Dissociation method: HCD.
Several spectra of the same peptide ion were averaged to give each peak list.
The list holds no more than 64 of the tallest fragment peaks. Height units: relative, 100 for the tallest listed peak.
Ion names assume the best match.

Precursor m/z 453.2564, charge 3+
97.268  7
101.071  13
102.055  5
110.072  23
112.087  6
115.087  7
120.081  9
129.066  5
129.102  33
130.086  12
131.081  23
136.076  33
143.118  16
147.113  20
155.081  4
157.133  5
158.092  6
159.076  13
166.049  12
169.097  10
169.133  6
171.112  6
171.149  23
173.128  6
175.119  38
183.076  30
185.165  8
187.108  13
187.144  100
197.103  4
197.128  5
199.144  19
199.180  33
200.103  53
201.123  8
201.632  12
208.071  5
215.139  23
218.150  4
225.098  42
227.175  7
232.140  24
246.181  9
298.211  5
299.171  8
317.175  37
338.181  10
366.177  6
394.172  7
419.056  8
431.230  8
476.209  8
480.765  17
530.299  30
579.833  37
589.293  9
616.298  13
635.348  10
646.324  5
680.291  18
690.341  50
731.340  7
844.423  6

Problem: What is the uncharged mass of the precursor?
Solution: Result 1356.747 Da; calc: (m/z − 1.00728) × 3.

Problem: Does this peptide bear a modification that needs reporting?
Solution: No, none to report.

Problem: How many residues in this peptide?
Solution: It has 12 residues.

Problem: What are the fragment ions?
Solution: 101.071 is imm. Q; 112.087 is imm. R-NH3; 158.092 is y1-NH3; 175.119 is y1; 183.076 is b2-NH3; 200.103 is b2; 298.211 is int VVV; 299.171 is b3; 317.175 is y5²⁺; 366.177 is y6-NH3²⁺; 431.230 is y7²⁺; 480.765 is y8²⁺; 530.299 is y9²⁺; 579.833 is y10²⁺; 635.348 is y11-NH3²⁺; 731.340 is y6-NH3; 844.423 is y7-NH3

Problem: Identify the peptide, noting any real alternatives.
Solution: {"AQVVVLDSNTRR": 0.99}

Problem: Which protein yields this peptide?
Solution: Macrolide export ATP-binding/permease protein MacB (macB, P75831), residues 399 to 410.